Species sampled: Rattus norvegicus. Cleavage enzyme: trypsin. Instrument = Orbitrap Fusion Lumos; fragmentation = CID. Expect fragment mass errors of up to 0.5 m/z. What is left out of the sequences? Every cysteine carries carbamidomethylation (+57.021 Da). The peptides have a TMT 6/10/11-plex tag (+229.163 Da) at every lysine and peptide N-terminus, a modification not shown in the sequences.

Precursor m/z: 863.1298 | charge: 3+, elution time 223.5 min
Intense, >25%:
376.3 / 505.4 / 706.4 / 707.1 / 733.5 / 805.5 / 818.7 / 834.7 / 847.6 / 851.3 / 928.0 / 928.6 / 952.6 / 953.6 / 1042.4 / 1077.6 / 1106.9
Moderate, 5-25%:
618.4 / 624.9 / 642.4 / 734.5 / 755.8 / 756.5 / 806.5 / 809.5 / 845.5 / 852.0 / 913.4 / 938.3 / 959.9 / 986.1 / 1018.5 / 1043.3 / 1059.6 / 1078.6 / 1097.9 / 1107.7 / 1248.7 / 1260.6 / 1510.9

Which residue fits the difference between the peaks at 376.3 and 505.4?
Taking the difference yields 129.1, in agreement with glutamate (E), residue mass 129.0.

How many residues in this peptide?
The peptide has 18 residues.

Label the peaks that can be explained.
952.6 b6, 376.3 y1, 706.4 b10²⁺, 928.0 b14²⁺, 505.4 y2, 1042.4 b16²⁺, 953.6 b6 M+1, 1077.6 y7, 733.5 y4, 1106.9 b17²⁺, 834.7 y5, 805.5 b5, 818.7 y12²⁺, 755.8 b11²⁺, 618.4 y3, 1078.6 y7 M+1, 1248.7 b9, 806.5 b5 M+1, 809.5 y12-H2O²⁺, 1510.9 b11, 1059.6 y7-H2O, 1097.9 b17-H2O²⁺, 624.9 b9²⁺, 642.4 b4

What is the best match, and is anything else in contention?
ALEVYFPAQYVDQTDLEK, 99%

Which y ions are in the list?
y1, y2, y3, y4, y5, y7 and y12.

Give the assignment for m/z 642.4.
The peak at m/z 642.4 belongs to b4, i.e. the first 4 residues (ALEV), charge 1+.